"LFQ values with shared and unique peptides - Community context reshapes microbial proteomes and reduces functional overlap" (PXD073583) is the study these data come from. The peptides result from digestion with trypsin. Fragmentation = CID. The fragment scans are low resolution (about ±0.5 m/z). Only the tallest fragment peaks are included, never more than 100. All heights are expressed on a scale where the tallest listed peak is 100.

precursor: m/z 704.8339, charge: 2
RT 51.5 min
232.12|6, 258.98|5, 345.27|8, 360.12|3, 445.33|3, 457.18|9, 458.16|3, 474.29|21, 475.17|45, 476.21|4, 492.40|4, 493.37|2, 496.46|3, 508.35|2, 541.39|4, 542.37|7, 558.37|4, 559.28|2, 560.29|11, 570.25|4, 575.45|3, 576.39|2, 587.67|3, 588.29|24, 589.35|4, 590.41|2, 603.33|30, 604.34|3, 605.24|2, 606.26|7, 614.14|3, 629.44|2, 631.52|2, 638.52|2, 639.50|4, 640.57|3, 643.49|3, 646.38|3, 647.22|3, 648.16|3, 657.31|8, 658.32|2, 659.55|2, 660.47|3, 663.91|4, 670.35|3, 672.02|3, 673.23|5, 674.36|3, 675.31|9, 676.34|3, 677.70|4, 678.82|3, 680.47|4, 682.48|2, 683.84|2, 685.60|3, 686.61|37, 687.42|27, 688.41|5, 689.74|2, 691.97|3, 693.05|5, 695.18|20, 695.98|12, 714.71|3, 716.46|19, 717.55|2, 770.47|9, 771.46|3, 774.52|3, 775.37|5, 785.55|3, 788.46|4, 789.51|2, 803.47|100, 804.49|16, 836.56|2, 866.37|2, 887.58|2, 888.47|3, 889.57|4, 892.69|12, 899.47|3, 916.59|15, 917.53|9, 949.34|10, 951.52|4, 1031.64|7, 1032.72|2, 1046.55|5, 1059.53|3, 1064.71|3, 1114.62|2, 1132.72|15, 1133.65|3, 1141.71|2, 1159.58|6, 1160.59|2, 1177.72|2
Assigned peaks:
ion	m/z
y2	232.12
y3	345.27
b3-18	360.12
y4	474.29
b4-18	475.17
b5-18	588.29
b5-18 13C	589.35
y5	603.33
y5 13C	604.34
b5	606.26
b6-18	675.31
b6-18 13C	676.34
y6	716.46
y6 13C	717.55
y7-18	785.55
b7-18	788.46
b7-18 13C	789.51
y7	803.47
y7 13C	804.49
y8	916.59
y8 13C	917.53
y9	1031.64
y9 13C	1032.72
b9-18	1046.55
y10-18	1114.62
y10	1132.72
y10 13C	1133.65
b10-18	1159.58
b10-18 13C	1160.59
Candidate: EM(ox)TDISLEEIGR
Assignment confidence: almost certain, 99%
Lower-ranked matches: none found
Formula: C57H97N15O24S
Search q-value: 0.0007
Protein: Chromosomal replication initiator protein DnaA (dnaA, A0A1M6C5L5)
Location: 410-421
Species: Butyrivibrio fibrisolvens